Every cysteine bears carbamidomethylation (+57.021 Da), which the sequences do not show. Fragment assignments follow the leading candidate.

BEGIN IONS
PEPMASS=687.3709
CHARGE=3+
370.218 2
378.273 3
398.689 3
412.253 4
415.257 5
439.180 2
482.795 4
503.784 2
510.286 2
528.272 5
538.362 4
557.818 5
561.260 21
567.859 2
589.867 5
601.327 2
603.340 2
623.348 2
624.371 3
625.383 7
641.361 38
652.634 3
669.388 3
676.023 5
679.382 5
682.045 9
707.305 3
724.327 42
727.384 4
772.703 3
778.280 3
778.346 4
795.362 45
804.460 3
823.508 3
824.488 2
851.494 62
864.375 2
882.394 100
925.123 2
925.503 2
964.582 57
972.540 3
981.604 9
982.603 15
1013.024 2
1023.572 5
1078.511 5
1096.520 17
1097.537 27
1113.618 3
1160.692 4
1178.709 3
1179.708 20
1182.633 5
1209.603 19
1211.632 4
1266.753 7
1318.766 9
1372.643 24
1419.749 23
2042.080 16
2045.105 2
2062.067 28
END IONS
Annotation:
y4	561.260
y5	724.327
y6	795.362
y7	882.394
y8	1096.520
y9	1209.603
y11	1419.749
b4	528.272
b5	641.361
b7	851.494
b8	964.582
b8(2+)	482.795
b9	1178.709
b9(2+)	589.867
y5-NH3	707.305
y6-NH3	778.346
y7-H2O	864.375
y8-H2O	1078.511
b5-H2O	623.348
b9-H2O	1160.692
b10-H2O(2+)	624.371
b11-H2O	1318.766
a7	823.508
int. IK[+86.0368]S	415.257
int. PLIK[+86.0368]	538.362
Peptide: RLEEIPLIK[+86.0368]SAYEEQR 90%
Modified residues: hydroxyisobutyrylation on K9 | Precursor error: -2.0 ppm | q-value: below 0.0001 | Source protein: Eukaryotic translation initiation factor 3 subunit A (Eif3a, P23116) | Residues: 703-718

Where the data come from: Species: Mus musculus. Sample conditions: material: kidney. For digestion, trypsin was used. For these measurements the instrument was timsTOF Pro. Processing: isotope clusters collapsed and converted to charge 1; other peaks left as measured.